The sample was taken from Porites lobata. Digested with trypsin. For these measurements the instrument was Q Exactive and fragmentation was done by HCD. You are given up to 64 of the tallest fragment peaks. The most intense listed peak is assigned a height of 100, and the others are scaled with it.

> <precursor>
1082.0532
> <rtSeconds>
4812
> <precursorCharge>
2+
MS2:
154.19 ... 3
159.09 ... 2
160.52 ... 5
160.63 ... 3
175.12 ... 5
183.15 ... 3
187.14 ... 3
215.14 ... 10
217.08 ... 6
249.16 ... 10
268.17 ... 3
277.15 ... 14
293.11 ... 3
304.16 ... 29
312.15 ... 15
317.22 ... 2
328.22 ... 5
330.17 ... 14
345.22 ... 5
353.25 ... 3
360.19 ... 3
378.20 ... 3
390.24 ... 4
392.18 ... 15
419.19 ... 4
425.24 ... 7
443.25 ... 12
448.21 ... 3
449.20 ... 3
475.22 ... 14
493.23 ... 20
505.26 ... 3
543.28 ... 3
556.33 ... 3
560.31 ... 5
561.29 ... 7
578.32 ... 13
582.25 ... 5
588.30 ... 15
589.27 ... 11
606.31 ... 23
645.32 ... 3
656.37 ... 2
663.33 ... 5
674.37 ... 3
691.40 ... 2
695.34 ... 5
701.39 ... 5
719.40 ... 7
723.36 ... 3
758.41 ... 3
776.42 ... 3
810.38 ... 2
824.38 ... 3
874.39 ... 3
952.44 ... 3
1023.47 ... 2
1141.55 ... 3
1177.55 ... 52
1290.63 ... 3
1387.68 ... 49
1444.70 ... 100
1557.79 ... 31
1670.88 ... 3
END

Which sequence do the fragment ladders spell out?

The precursor sits at m/z 1082.0532 with charge 2+, so the neutral mass is 2162.092 Da.

y series, read from the C-terminus, beginning at water plus a proton (19.018):
y1 175.12: +156.10 = R
y2 304.16: +129.04 = E
y3 419.19: +115.03 = D
y4 582.25: +163.06 = Y
y5 695.34: +113.09 = L/I
y6 824.38: +129.04 = E
y7 952.44: +128.06 = Q
y8 1023.47: +71.03 = A
y10 1177.55: +154.08 = a gap that may be G + P (this step gives no order)
y11 1290.63: +113.08 = L/I
y12 1387.68: +97.05 = P
y13 1444.70: +57.02 = G
y14 1557.79: +113.09 = L/I
y15 1670.88: +113.09 = L/I
Gap from the last y ion to MH+: 492.22 = an unread stretch

b ladder, starting at 1.007 for a proton, read from the N-terminus:
b2 277.15: +276.14 = a gap that may be L/I + Y (this step gives no order)
b3 392.18: +115.03 = D
b4 493.23: +101.05 = T
b5 606.31: +113.08 = L/I
b6 719.40: +113.09 = L/I
b7 776.42: +57.02 = G

Partial sequence: <gap 276.14>DTLLGPL<gap 154.08>AQELYDER. I and L are not distinguished.

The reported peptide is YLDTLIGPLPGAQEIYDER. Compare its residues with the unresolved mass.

YL accounts for the 276.14 gap (calc. 276.147).
PG accounts for the 154.08 gap (calc. 154.074).
Total: 2162.090 Da calculated, 2162.092 Da from the precursor.

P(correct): 99%
Marked peaks:
175.12 → y1
187.14 → internal-TL-CO
215.14 → internal-TL
217.08 → internal-DT
249.16 → a2
268.17 → internal-IGP
277.15 → b2
304.16 → y2
312.15 → internal-LDT-H2O
328.22 → internal-TLI
330.17 → internal-LDT
392.18 → b3
419.19 → y3
443.25 → internal-LDTL
475.22 → b4-H2O
493.23 → b4
578.32 → a5
582.25 → y4
588.30 → b5-H2O
589.27 → y10++
606.31 → b5
691.40 → a6
695.34 → y5
701.39 → b6-H2O
719.40 → b6
758.41 → b7-H2O
776.42 → b7
824.38 → y6
952.44 → y7
1023.47 → y8
1177.55 → y10
1290.63 → y11
1387.68 → y12
1444.70 → y13
1557.79 → y14
1670.88 → y15